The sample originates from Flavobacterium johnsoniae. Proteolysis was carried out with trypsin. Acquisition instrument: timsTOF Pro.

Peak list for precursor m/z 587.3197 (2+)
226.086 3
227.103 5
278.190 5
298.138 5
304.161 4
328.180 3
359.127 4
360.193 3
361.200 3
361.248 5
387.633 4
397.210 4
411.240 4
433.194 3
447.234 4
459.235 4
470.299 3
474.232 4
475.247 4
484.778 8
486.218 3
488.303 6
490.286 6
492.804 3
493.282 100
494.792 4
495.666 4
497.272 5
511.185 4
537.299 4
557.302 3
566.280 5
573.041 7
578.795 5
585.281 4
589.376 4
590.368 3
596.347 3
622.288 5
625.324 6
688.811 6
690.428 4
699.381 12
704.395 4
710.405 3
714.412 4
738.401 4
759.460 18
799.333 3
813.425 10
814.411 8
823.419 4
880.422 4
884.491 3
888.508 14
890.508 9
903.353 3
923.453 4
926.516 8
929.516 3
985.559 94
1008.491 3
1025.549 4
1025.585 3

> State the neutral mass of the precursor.
(m/z − 1.00728) × 2 = 1172.625 Da.

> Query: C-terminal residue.
That is lysine (K).

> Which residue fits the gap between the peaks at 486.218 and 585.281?
The residue mass of valine (V) is 99.068, which matches the gap of 99.063.

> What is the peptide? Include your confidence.
1. TSPEAVVELTK, near certain, 99%

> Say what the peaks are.
493.282 (y9++) | 985.559 (y9) | 759.460 (y7) | 888.508 (y8) | 484.778 (y9-NH3++) | 490.286 (y4) | 227.103 (internal PE) | 298.138 (internal PEA) | 361.248 (y3) | 585.281 (b6) | 397.210 (internal PEAV) | 486.218 (b5)

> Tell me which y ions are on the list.
y3, y4, y7, y8 and y9.

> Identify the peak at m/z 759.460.
At m/z 759.460 the ion is y7, which denotes the last 7 residues (AVVELTK), charge 1+.